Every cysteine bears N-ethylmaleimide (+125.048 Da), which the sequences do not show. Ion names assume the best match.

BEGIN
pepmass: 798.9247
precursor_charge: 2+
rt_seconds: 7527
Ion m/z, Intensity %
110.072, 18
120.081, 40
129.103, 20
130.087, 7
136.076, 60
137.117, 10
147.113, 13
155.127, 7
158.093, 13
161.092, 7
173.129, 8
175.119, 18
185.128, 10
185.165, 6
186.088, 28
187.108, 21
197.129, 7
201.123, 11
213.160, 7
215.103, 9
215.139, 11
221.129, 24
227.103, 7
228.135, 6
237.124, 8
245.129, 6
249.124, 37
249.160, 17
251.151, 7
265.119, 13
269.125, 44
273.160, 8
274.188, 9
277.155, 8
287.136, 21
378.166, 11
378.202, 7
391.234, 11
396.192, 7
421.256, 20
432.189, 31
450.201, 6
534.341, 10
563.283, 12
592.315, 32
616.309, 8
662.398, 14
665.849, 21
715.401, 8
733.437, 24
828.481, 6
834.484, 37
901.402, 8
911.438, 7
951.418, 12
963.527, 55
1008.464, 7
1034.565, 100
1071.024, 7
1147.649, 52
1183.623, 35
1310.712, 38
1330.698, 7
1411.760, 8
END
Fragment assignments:
120.081	Imm-F
136.076	Imm-Y
158.093	a2
175.119	y1
185.128	int LA
186.088	b2
237.124	int TY-CO
249.160	int YL-CO
265.119	int TY
269.125	b3-H2O
274.188	y2
277.155	int YL
287.136	b3
378.202	int TYL
421.256	y3
432.189	b4-H2O
450.201	b4
534.341	y4
563.283	b5
616.309	b6-H2O
662.398	y5
733.437	y6
834.484	y7
963.527	y8
1034.565	y9
1147.649	y10
1310.712	y11
1411.760	y12
Assignment: NATYLAETAQIFVR
Certainty: 99%
Mods: none
Matched intensity: 62%
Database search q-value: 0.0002
Organism: Drosophila melanogaster

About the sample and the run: The material is from Drosophila melanogaster. Sample details: strain: S2R+; material: cells; silac mix: Hakai knockdown (heavy) vs lacZ control knockdown (light), forward. The protease here was trypsin. Data were collected with HCD fragmentation on Q Exactive Plus.